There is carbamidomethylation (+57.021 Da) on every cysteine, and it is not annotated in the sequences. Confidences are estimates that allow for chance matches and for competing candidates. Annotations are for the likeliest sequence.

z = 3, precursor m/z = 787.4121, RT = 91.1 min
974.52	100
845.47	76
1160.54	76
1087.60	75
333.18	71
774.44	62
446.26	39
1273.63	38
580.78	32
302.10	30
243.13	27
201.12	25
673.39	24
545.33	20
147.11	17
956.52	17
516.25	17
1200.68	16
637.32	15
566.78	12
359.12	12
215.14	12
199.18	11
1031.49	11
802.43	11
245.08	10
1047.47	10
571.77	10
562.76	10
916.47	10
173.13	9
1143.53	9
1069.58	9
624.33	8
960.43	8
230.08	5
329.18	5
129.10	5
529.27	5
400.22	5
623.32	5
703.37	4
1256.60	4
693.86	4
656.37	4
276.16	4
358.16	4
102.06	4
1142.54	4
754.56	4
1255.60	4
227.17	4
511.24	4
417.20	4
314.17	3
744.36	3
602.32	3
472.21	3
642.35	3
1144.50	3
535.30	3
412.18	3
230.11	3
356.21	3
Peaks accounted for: 147.11 = y1, 276.16 = y2, 333.18 = y3, 446.26 = y4, 545.33 = y5, 673.39 = y6, 774.44 = y7, 845.47 = y8, 974.52 = y9, 1087.60 = y10, 1200.68 = y11, 201.12 = b2, 417.20 = b4, 602.32 = b6, 703.37 = b7, 802.43 = b8, 916.47 = b9, 1031.49 = b10, 516.25 = b10++, 1160.54 = b11, 580.78 = b11++, 1273.63 = b12, 637.32 = b12++, 693.86 = b13++, 129.10 = y1-H2O, 656.37 = y6-NH3, 1069.58 = y10-H2O, 535.30 = y10-H2O++, 1142.54 = b11-H2O, 1143.53 = b11-NH3, 571.77 = b11-H2O++, 1255.60 = b12-H2O, 1256.60 = b12-NH3, 173.13 = a2, 199.18 = int. II-CO, 215.14 = int. EI-CO, 227.17 = int. II, 230.08 = int. ND, 230.11 = int. TQ, 243.13 = int. EI, 245.08 = int. DE, 314.17 = int. IEA, 329.18 = int. TQV, 358.16 = int. DEI, 359.12 = int. NDE, 400.22 = int. ATQV, 472.21 = int. NDEI, 102.06 = imm. E
Hits:
1. ISTDKGTVNDEIIEATQVIGEK: 0.99
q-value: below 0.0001 | Taxon: Liquorilactobacillus hordei | Observed mass: 2359.214 Da

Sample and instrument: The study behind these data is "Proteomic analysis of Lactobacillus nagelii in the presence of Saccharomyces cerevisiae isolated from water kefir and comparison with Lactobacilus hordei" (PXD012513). The sample: organism: Liquorilactobacillus hordei; strain: TMW 1.1822; material: whole culture cells; treatment: none (single culture); time: 10 hour; medium: water kefir medium. The proteins had been digested by trypsin. The peptide ions were fragmented by HCD; the mass spectrometer was Q Exactive HF.